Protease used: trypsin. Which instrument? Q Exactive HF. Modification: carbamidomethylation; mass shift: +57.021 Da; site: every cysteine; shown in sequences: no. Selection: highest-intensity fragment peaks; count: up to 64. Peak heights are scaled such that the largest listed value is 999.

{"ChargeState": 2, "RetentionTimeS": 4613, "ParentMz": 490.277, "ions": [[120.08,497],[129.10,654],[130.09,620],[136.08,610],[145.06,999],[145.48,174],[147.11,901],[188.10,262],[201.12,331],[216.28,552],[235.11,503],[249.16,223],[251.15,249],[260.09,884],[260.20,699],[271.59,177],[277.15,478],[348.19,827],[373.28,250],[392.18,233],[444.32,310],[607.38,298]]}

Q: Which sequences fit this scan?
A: SGDLYAILK
Reliability: very high

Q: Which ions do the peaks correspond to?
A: 147.11 (y1), 260.20 (y2), 373.28 (y3), 444.32 (y4), 607.38 (y5), 145.06 (b2), 260.09 (b3), 129.10 (y1-H2O), 130.09 (y1-NH3), 235.11 (internal-YA), 249.16 (internal-LY-CO), 277.15 (internal-LY), 348.19 (internal-LYA), 392.18 (internal-DLY), 136.08 (imm. Y)

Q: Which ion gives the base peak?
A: What appears at m/z 145.06 is b2, namely the first 2 residues (SG), charge 1+.

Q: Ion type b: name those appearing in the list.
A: b2 and b3.

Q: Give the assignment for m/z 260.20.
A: mz=260.20; ion=y2; description=the last 2 residues (LK), charge 1+

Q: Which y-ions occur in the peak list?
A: y1, y2, y3, y4 and y5.